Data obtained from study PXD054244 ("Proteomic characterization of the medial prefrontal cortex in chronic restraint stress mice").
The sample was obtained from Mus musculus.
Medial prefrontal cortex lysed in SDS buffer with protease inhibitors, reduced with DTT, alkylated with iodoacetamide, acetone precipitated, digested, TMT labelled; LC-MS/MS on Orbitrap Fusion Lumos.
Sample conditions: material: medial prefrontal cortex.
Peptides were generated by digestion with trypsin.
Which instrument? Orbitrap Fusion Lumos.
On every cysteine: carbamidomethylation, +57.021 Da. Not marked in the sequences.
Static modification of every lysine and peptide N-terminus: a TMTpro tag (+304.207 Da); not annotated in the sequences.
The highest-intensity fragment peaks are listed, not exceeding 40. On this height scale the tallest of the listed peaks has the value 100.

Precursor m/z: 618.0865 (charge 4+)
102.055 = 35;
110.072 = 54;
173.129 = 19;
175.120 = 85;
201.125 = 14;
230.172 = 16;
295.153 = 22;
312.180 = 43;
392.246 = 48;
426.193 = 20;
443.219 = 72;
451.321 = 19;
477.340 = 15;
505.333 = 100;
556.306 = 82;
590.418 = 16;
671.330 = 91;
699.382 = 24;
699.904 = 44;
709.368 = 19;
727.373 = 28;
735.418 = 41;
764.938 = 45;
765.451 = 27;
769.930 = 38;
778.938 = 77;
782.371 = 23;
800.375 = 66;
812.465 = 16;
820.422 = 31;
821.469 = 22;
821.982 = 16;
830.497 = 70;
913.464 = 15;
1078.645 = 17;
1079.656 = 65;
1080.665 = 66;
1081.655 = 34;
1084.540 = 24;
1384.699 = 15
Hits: {"SLLPDVRPSEASLEDIMHR": 0.99}
Modifications: only the fixed ones
Chemical formula: C100[13C]7H178N28[15N]2O34S
Precursor error: +6.1 ppm
Share of listed intensity explained: 71%
Bonds covered: 12 of 18
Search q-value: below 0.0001
Taxon: Mus musculus
What each peak is: 175.12 is y_1, 312.18 is y_2, 443.22 is y_3, 556.31 is y_4, 671.33 is y_5, 800.38 is y_6, 913.46 is y_7, 820.42 is y_14++, 392.25 is b_1, 505.33 is b_2, 830.50 is b_5, 699.90 is b_10++, 735.42 is b_11++, 778.94 is b_12++, 295.15 is y_2-NH3, 426.19 is y_3-NH3, 782.37 is y_6-H2O, 769.93 is b_12-H2O++, 477.34 is a_2, 590.42 is a_3, 173.13 is int SL-CO, 201.13 is int SL, 102.06 is E immonium, 110.07 is H immonium